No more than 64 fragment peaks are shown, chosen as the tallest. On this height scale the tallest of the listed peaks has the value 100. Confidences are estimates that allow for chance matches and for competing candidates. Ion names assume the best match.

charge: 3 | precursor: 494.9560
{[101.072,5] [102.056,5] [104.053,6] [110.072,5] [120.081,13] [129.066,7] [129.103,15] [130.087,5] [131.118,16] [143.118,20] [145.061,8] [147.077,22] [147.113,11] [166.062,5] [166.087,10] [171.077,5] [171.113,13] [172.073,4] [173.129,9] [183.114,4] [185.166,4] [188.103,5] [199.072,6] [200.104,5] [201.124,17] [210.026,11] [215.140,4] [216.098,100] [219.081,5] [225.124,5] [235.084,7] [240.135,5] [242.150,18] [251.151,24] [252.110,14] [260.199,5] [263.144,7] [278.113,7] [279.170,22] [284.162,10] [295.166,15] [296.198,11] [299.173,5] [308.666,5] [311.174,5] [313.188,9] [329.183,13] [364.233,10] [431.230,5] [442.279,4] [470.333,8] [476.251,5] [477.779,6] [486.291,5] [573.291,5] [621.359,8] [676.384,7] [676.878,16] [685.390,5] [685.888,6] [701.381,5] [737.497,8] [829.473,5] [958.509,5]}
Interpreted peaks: y2 147.077 | y6 573.291 | y7 701.381 | y8 829.473 | y12²⁺ 621.359 | y13²⁺ 685.390 | b2 242.150 | b3 313.188 | y2-H2O 129.066 | y3-H2O 216.098 | y4-H2O 329.183 | y13-H2O²⁺ 676.384 | y13-NH3²⁺ 676.878 | b2-NH3 225.124 | internal QAV 299.173 | immonium Q 101.072 | immonium E 102.056 | y13²⁺ isotope 685.888
Assignment: IQAVIEKKPELSGA [firm, 99%]
Modifications: none; Chemical formula: C66H115N17O21; Calculated monoisotopic mass: 1481.8453 Da; Mass error: +0.6 ppm; Intensity explained: 38%; Backbone bonds with an ion: 7 of 13; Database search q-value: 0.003; Precursor neutral mass: 1481.846 Da; Residues whose order the peaks leave open: V4-E6, P9-S12, G13-A14

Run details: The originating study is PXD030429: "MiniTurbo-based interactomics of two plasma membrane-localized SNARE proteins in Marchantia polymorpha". The origin of the sample is Marchantia polymorpha. The proteins were cleaved with trypsin. Run on Q Exactive, fragmented with HCD.